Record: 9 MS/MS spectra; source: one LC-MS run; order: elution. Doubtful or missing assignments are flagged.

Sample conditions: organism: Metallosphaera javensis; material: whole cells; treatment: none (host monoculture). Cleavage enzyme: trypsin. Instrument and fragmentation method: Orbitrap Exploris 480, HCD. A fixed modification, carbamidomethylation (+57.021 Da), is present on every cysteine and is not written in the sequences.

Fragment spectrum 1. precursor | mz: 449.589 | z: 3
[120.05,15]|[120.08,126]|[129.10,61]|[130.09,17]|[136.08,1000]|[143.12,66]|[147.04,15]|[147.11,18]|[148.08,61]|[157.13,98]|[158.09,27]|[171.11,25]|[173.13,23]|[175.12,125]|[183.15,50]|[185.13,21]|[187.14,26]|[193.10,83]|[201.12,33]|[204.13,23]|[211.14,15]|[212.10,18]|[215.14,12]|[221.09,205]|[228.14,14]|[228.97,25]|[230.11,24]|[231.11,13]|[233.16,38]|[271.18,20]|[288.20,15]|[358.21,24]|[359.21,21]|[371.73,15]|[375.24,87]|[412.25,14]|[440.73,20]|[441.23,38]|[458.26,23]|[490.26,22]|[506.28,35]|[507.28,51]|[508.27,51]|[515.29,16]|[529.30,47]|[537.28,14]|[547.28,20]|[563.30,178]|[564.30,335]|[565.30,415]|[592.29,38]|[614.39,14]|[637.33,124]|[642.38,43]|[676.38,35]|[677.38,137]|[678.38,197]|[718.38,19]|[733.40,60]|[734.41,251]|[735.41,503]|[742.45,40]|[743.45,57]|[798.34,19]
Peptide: K[Methyl]SLDALLSATEGK
How sure: 35%
Other possibilities: none in contention
Precursor neutral mass: 1345.745 Da
Assigned peaks: y1-H2O 129.10; y1-NH3 130.09; y1 147.11; y2 204.13; b4 458.26; b5 529.30; y6 592.29; a6 614.39; b6 642.38

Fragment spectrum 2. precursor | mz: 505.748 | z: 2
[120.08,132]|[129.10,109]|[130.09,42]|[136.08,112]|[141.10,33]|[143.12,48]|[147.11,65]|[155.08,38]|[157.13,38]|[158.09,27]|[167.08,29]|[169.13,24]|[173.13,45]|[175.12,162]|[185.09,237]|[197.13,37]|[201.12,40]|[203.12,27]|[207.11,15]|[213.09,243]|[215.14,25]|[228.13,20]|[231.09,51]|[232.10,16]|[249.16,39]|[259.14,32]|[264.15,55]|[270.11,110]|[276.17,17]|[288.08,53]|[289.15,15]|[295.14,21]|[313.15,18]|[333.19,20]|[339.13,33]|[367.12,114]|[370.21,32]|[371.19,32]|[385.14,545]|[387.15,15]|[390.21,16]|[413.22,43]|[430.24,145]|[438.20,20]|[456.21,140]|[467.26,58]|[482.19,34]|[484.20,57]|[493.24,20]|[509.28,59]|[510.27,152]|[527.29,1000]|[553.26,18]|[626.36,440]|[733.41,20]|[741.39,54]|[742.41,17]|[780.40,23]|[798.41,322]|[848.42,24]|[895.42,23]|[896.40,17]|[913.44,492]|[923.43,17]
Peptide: PDGDVPPGTR
How sure: 99%
Other possibilities: none in contention
Calculated monoisotopic mass: 1009.4829 Da; Precursor neutral mass: 1009.481 Da; Cleavage: one end was not made by the enzyme
Assigned peaks: int. PG 155.08; y1-NH3 158.09; int. VP-CO 169.13; y1 175.12; a2 185.09; int. VP 197.13; b2 213.09; y2-NH3 259.14; y5++ 264.15; b3 270.11; y2 276.17; int. DGD 288.08; y3 333.19; b4-H2O 367.12; b4 385.14; int. DGDV 387.15; y4-NH3 413.22; y4 430.24; a5 456.21; b5 484.20; y5-H2O 509.28; y5-NH3 510.27; y5 527.29; y6 626.36; y7 741.39; y8-H2O 780.40; y8 798.41; y9-H2O 895.42; y9 913.44

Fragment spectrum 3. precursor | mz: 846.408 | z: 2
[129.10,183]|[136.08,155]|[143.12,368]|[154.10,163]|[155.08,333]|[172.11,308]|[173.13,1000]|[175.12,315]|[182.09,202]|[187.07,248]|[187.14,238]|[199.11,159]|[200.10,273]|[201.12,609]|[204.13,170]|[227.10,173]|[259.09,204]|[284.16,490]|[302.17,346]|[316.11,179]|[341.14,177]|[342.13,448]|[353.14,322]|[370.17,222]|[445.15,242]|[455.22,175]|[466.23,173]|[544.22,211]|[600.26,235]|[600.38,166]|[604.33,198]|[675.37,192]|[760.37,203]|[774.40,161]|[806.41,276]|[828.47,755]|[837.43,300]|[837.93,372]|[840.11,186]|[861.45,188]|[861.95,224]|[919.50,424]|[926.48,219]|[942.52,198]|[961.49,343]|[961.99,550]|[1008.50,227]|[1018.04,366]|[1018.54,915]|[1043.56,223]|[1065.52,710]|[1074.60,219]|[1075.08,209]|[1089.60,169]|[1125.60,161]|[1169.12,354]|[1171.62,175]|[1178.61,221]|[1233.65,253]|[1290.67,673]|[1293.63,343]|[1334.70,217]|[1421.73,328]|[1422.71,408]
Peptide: ATPEDLGYAELVEER
How sure: 90%
Other possibilities: none in contention
Calculated monoisotopic mass: 1690.8050 Da; Precursor neutral mass: 1690.801 Da; Cleavage: one end was not made by the enzyme
Assigned peaks: imm. Y 136.08; b2-H2O 155.08; y1 175.12; y13++ 760.37; y6 774.40; y8 1008.50; y9 1065.52; y10 1178.61; y11 1293.63

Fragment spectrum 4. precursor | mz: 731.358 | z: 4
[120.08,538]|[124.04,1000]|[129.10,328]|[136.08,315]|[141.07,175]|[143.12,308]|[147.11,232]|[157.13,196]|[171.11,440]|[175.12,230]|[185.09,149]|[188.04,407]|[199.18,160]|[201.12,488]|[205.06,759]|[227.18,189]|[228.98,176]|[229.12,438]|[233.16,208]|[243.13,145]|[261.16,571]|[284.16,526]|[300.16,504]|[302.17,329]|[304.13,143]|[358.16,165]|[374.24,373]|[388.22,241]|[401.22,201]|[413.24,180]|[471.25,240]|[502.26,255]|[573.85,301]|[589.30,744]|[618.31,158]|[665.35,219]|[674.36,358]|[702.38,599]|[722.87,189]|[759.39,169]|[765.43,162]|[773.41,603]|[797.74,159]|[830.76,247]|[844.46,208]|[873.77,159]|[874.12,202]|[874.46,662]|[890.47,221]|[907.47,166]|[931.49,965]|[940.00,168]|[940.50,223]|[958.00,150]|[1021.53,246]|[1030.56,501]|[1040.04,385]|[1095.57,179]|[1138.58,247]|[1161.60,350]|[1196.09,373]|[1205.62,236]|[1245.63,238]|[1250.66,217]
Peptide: none found
Precursor neutral mass: 2921.403 Da

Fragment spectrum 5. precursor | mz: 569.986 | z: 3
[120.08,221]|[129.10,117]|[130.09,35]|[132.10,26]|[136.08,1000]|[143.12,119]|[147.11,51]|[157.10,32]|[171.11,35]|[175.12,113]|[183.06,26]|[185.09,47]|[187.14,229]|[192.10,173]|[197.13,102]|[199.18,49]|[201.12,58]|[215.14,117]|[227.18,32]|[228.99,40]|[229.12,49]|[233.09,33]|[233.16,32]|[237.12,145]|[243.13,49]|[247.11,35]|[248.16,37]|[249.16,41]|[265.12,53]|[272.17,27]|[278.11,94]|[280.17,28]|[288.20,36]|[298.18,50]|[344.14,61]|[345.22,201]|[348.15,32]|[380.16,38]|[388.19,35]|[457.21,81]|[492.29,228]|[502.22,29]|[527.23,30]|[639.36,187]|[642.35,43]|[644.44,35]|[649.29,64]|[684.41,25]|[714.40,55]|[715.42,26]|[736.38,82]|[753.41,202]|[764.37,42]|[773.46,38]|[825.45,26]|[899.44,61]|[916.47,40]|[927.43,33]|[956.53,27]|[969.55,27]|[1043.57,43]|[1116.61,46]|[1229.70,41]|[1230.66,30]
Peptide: YTTIIDDILK[Methyl]EKEI
How sure: 10%
Other possibilities: YTTIIDDILKEK[Methyl]EI 10%; YTTIID[Methyl]DILKEKEI 5%; YTTIIDD[Methyl]ILKEKEI 5%
Same sequence; the site is what is uncertain.
Precursor neutral mass: 1706.936 Da
Assigned peaks (best match): y1 132.10; imm. Y 136.08; a2 237.12; y2-H2O 243.13; b2-H2O 247.11; b2 265.12; int. IDD 344.14; b3-H2O 348.15; y8-H2O++ 492.29; y9 1116.61; y10 1229.70

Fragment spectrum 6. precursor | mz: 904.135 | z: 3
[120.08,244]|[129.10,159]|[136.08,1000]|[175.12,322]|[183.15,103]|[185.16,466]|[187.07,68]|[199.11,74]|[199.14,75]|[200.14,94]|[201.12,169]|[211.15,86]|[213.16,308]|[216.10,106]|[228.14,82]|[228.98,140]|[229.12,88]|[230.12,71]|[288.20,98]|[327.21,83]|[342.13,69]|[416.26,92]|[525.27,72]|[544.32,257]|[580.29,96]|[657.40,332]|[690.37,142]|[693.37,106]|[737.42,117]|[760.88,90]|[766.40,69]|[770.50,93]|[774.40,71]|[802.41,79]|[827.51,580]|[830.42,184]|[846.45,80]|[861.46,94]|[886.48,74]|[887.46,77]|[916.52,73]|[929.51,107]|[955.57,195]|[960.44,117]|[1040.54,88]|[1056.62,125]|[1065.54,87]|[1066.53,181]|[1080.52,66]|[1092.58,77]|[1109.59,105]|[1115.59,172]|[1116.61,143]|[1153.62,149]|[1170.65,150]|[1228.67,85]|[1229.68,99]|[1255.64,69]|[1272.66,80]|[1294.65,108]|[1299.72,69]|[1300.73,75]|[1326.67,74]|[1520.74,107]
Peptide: VLVNM[Oxidation]N[Deamidated]LVEGQYYNTQGLLQQLR
How sure: 45%
Other possibilities: VLVN[Deamidated]M[Oxidation]NLVEGQYYNTQGLLQQLR 30%; VLVNM[Oxidation]NLVEGQ[Deamidated]YYNTQGLLQQLR 10%
Precursor neutral mass: 2709.383 Da
Assigned peaks (best match): imm. Y 136.08; y1 175.12; a2 185.16; int. EG 187.07; int. N[Deamidated]L-CO 201.12; b2 213.16; int. NT 216.10; int. N[Deamidated]L 229.12; int. TQ 230.12; y2 288.20; int. LVN 327.21; y3 416.26; y4 544.32; y5 657.40; b7-CH4SO 737.42; y6 770.50; y7 827.51; y8 955.57; y9 1056.62; y10-NH3 1153.62; y10 1170.65

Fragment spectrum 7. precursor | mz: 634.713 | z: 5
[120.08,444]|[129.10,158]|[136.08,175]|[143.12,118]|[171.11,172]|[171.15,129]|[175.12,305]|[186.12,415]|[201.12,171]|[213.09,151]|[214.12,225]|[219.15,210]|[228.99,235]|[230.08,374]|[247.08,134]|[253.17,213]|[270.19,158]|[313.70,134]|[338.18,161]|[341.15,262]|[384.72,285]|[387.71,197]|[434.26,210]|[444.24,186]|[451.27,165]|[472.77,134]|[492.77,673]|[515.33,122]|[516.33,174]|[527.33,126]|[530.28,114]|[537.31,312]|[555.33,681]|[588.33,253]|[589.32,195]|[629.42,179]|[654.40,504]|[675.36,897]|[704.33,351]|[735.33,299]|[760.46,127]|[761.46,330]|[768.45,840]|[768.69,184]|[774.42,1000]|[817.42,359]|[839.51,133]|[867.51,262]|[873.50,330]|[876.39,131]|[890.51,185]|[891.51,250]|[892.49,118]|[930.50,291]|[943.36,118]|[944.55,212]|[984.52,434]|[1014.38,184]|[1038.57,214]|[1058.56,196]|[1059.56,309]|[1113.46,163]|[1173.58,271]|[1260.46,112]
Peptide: not identified
Precursor neutral mass: 3168.529 Da

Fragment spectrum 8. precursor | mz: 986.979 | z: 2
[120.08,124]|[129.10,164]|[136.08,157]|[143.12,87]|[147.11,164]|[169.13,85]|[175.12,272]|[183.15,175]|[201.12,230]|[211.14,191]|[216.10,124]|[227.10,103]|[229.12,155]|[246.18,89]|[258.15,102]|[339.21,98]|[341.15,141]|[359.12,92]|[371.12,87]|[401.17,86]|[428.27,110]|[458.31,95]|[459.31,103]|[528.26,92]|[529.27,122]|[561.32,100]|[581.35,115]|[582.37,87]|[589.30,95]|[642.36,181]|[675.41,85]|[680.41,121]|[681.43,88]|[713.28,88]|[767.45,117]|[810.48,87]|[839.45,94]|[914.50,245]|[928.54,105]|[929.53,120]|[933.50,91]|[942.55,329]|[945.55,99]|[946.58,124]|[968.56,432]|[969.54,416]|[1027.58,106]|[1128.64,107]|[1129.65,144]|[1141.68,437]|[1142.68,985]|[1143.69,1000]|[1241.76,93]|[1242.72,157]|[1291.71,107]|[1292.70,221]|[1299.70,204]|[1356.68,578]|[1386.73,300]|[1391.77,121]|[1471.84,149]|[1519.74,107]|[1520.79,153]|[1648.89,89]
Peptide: LPENYPYYFFVEHVR
How sure: 60%
Other possibilities: none in contention
Precursor neutral mass: 1971.943 Da
Assigned peaks: imm. F 120.08; imm. Y 136.08; y1 175.12; a2 183.15; b2 211.14; y7 933.50; y10 1356.68; y11 1519.74

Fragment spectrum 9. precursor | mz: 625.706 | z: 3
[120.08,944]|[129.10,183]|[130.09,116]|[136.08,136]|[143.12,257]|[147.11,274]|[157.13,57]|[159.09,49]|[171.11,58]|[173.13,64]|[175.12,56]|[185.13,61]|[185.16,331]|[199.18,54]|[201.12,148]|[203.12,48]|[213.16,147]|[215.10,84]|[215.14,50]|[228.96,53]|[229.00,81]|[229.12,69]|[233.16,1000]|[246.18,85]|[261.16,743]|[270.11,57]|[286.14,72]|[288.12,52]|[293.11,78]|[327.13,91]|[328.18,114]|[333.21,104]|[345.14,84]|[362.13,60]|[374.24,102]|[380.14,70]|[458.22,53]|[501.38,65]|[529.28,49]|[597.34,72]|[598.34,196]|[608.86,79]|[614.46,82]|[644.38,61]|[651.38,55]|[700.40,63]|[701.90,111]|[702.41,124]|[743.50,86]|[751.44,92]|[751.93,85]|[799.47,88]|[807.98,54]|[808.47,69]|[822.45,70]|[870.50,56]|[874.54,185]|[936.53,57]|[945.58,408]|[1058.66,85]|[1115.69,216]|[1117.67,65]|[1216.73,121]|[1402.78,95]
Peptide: IFLVDATGIAMELK[Methyl]LVK
How sure: 85%
Other possibilities: none in contention
Calculated monoisotopic mass: 1874.0951 Da; Precursor neutral mass: 1874.096 Da
Assigned peaks: imm. F 120.08; y1-H2O 129.10; y1-NH3 130.09; int. GI-CO 143.12; y1 147.11; int. IA-CO 157.13; int. GI 171.11; int. IA 185.13; int. LV-CO 185.16; int. LV 213.16; int. VD 215.10; a2 233.16; y2 246.18; b2 261.16; int. DAT-H2O 270.11; int. VDA 286.14; int. DAT 288.12; int. LVD 328.18; int. DATG 345.14; b3 374.24; y4 501.38; y11++ 608.86; y5 614.46; y12++ 644.38; y13++ 701.90; y13++ iso1 702.41; y6 743.50; y14++ 751.44; y15-NH3++ 799.47; y15++ 807.98; y7 874.54; y8 945.58; y9 1058.66; y10 1115.69; y11 1216.73; y13 1402.78